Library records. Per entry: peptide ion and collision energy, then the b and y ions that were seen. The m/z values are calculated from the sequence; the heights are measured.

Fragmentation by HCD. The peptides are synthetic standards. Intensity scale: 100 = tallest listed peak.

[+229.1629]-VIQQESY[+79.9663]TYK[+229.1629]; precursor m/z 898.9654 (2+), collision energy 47
329.239[100] (b1+)
376.276[31] (y1+)
442.323[37] (b2+)
539.339[14] (y2+)
570.381[20] (b3+)
640.387[9] (y3+)
698.440[8] (b4+)
827.482[6] (b5+)
914.514[3] (b6+)
970.448[2] (y5+)

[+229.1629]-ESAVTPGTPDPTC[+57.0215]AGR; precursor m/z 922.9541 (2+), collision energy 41
175.119[12] (y1+)
232.140[3] (y2+)
303.178[5] (y3+)
359.213[25] (b1+)
446.245[29] (b2+)
463.208[4] (y4+)
517.282[52] (b3+)
564.256[2] (y5+)
616.350[34] (b4+)
661.309[100] (y6+)
717.398[17] (b5+)
972.520[2] (b8+)
1128.510[3] (y11+)
1184.600[2] (b10+)

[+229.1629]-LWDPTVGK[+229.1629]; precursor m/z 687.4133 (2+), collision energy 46
343.254[100] (b1+)
376.276[25] (y1+)
433.297[67] (y2+)
529.334[21] (b2+)
532.366[29] (y3+)
633.413[15] (y4+)
644.361[71] (b3+)
730.466[48] (y5+)
741.413[3] (b4+)
842.461[3] (b5+)
845.493[3] (y6+)

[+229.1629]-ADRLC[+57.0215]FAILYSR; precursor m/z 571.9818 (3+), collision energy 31
175.119[63] (y1+)
262.151[5] (y2+)
286.671[19] (b3++)
301.207[5] (b1+)
343.213[5] (b4++)
416.234[19] (b2+)
423.229[9] (b5++)
425.214[23] (y3+)
496.763[7] (b6++)
515.263[7] (y8++)
532.281[28] (b7++)
538.298[42] (y4+)
588.823[56] (b8++)
645.366[100] (b9++)
649.856[30] (y10++)
651.382[35] (y5+)
707.369[7] (y11++)
722.420[37] (y6+)
726.897[35] (b10++)
770.413[44] (b11++)
869.488[26] (y7+)
1029.519[12] (y8+)
1142.603[7] (y9+)

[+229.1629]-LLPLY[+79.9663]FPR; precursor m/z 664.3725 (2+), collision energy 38
175.119[27] (y1+)
272.172[26] (y2+)
343.254[100] (b1+)
419.240[9] (y3+)
436.707[3] (y6++)
456.338[92] (b2+)
553.391[4] (b3+)
662.270[4] (y4+)
666.475[23] (b4+)
775.354[5] (y5+)
872.407[86] (y6+)
909.505[16] (b5+)
985.491[31] (y7+)
1056.573[9] (b6+)

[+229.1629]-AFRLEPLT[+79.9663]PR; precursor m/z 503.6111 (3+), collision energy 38
175.119[36] (y1+)
272.172[100] (y2+)
301.207[4] (b1+)
302.692[12] (b3++)
359.234[2] (b4++)
423.755[36] (b5++)
448.276[4] (b2+)
472.282[13] (b6++)
528.824[10] (b7++)
846.503[2] (b5+)

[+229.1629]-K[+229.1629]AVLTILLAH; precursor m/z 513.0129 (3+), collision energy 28
156.077[77] (y1+)
227.114[23] (y2+)
294.218[1] (b1++)
329.736[1] (b2++)
340.198[4] (y3+)
379.270[5] (b3++)
435.812[4] (b4++)
453.282[1] (y4+)
486.336[12] (b5++)
542.878[42] (b6++)
599.420[100] (b7++)
655.962[72] (b8++)
691.481[48] (b9++)
780.498[1] (y7+)
1197.833[1] (b7+)

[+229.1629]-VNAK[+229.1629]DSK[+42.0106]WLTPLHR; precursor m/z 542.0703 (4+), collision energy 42
175.119[46] (y1+)
261.661[16] (y4++)
312.178[20] (y2+)
329.239[11] (b1+)
425.262[15] (y3+)
436.292[11] (b4++)
443.282[6] (b2+)
477.278[8] (b8+++)
493.805[77] (b5++)
514.319[4] (b3+)
522.315[100] (y4+)
537.321[60] (b6++)
622.374[94] (b7++)
623.362[49] (y5+)
715.414[17] (b8++)
736.446[19] (y6+)
771.956[1] (b9++)
922.526[7] (y7+)
986.604[2] (b5+)
1073.635[2] (b6+)
1243.741[1] (b7+)

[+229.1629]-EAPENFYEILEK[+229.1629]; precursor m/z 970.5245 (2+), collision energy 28
359.213[55] (b1+)
376.276[41] (y1+)
430.250[100] (b2+)
505.318[23] (y2+)
618.402[29] (y3+)
656.345[13] (b4+)
731.486[17] (y4+)
755.903[8] (y10++)
770.388[15] (b5+)
791.422[13] (y11++)
860.529[17] (y5+)
917.457[21] (b6+)
1080.520[10] (b7+)
1170.661[6] (y7+)
1209.562[19] (b8+)
1284.704[10] (y8+)
1322.647[17] (b9+)
1435.731[10] (b10+)
1510.799[39] (y10+)
1564.773[14] (b11+)
1581.836[10] (y11+)

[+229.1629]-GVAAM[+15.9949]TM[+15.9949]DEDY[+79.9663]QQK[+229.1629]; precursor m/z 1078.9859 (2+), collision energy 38
287.192[56] (b1+)
376.276[81] (y1+)
386.260[96] (b2+)
457.297[100] (b3+)
504.334[48] (y2+)
528.334[100] (b4+)
632.393[23] (y3+)
675.370[14] (b5+)
776.417[5] (b6+)
875.423[43] (y4+)
990.450[18] (y5+)
1038.480[38] (b8+)
1119.492[12] (y6+)
1234.519[10] (y7+)
1381.554[4] (y8+)

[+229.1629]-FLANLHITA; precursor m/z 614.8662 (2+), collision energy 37
191.103[5] (y2+)
377.239[7] (b1+)
463.276[28] (b6++)
490.323[10] (b2+)
519.819[2] (b7++)
561.360[16] (b3+)
570.342[2] (b8++)
675.403[88] (b4+)
788.487[100] (b5+)
925.546[4] (b6+)